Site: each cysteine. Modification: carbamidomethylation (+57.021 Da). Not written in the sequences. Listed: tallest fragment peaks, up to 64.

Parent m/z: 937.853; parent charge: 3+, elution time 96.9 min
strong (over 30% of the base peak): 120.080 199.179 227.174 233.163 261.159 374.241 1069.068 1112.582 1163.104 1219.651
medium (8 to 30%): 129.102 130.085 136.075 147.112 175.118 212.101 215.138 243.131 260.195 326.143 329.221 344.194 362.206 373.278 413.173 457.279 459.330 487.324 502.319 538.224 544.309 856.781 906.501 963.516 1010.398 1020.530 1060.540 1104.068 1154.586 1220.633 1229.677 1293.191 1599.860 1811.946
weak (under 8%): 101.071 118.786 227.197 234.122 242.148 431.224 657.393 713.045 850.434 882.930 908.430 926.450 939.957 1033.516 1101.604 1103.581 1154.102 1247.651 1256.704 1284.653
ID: LIFLTSPNNPDGSLIKEDELLEILK
Confidence in the match: 99%
Modified residues: none; Molecular formula: C128H211N29O41; Calculated monoisotopic mass: 2810.5317 Da; Backbone bonds with an ion: 14 of 24; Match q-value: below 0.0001
Fragment annotation: 120.080 immonium F, 129.102 y1-H2O, 130.085 y1-NH3, 147.112 y1, 199.179 a2, 212.101 int PN, 215.138 int LT, 227.174 b2, 233.163 int IF-CO, 243.131 int EL, 260.195 y2, 261.159 int IF, 326.143 int PNN, 344.194 int FLT-H2O, 362.206 int FLT, 373.278 y3, 374.241 b3, 413.173 int SPNN, 459.330 a4, 487.324 b4, 502.319 y4, 538.224 int PNNPD, 657.393 b6-H2O, 906.501 y16^2, 963.516 y17^2, 1020.530 y18^2, 1033.516 b19-H2O^2, 1060.540 y19-NH3^2, 1069.068 y19^2, 1101.604 y9, 1103.581 y20-H2O^2, 1104.068 y20-NH3^2, 1112.582 y20^2, 1154.102 y21-H2O^2, 1154.586 y21-NH3^2, 1163.104 y21^2, 1219.651 y22^2, 1229.677 y10, 1284.653 y23-NH3^2, 1293.191 y23^2

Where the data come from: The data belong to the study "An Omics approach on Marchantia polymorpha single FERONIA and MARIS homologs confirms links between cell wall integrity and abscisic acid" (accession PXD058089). The sample analysed here came from Marchantia polymorpha. Conditions of this sample: run type: fraction series; material: thallus with rhizoids; pooled conditions: Tak-1, Tak-2, Mpfer-1, Mpmri-1; extract: strong cation exchange fractionation; fraction: SCX fraction 8. The proteins underwent trypsin digestion. Which instrument and fragmentation? Q Exactive Plus and HCD.